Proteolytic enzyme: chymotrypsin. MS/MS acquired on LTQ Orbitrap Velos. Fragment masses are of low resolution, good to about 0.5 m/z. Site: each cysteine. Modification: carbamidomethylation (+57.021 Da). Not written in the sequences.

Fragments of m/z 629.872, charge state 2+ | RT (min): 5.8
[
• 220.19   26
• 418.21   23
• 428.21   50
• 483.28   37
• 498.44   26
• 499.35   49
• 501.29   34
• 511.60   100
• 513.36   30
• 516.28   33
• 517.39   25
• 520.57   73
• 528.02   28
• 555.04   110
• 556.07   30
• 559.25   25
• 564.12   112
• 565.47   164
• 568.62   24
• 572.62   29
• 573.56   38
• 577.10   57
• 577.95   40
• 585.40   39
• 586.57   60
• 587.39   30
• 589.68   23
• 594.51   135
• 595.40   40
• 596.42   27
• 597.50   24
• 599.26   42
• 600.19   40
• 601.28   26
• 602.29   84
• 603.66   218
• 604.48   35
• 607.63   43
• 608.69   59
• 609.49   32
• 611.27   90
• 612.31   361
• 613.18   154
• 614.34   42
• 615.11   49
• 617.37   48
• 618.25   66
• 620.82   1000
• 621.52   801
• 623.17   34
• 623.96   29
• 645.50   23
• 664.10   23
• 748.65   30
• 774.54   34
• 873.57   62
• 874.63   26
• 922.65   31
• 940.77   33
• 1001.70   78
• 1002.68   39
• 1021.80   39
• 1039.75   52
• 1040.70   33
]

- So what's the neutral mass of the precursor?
  1257.729 Da, which is the difference m/z − 1.00728 multiplied by 2.

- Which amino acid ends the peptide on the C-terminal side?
  Residue: asparagine (N).

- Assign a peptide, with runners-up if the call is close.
  EKKVEKVVVSN
Certainty: almost certain, 99%

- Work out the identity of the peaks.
  220.19 y2, 418.21 y4, 499.35 y5-H2O, 511.60 b9-H2O++, 555.04 b10-H2O++, 564.12 b10++, 565.47 y10++, 620.82 prec-H2O++, 645.50 y6, 774.54 y7, 873.57 y8, 874.63 y8 isotope, 922.65 b8-H2O, 940.77 b8, 1001.70 y9, 1002.68 y9 isotope, 1021.80 b9-H2O, 1039.75 b9, 1040.70 b9 isotope

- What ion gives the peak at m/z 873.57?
  The annotation at m/z 873.57 is y8, which stands for the last 8 residues (VEKVVVSN), charge 1+.